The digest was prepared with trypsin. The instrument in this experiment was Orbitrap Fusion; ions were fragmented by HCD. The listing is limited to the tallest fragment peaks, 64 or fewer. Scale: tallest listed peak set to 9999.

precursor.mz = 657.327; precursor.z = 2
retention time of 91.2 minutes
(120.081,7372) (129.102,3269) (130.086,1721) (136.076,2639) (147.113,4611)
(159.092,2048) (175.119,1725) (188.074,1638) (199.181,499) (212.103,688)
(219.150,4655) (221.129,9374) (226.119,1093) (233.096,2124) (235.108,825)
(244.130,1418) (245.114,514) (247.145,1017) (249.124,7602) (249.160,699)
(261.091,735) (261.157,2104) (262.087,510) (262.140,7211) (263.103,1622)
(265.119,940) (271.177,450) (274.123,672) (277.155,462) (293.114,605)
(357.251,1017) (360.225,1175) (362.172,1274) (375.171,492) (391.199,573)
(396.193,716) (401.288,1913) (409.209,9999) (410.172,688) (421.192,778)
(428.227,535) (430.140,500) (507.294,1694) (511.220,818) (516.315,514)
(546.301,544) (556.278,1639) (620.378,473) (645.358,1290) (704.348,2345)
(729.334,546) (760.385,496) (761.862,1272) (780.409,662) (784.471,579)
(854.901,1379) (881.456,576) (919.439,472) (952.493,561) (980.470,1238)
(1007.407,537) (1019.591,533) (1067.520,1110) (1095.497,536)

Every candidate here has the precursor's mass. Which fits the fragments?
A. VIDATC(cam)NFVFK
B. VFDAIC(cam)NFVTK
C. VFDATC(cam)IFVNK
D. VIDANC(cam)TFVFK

The answer is C, VFDATC(cam)IFVNK. Counting the matched b and y ions gives 1 for A, 7 for B, 11 for C and 1 for D.

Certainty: very likely
Peak assignments: {"imm F": 120.081, "a2": 219.150, "y1": 147.113, "y1-H2O": 129.102, "y2": 261.157, "y1-NH3": 130.086, "y4": 507.294, "y2-NH3": 244.130, "b3": 362.172, "y3": 360.225, "y9": 1067.520, "b2": 247.145, "internal C(cam)IF": 421.192, "y6": 780.409, "y7": 881.456, "y8": 952.493, "internal TC(cam)I": 375.171, "y5": 620.378}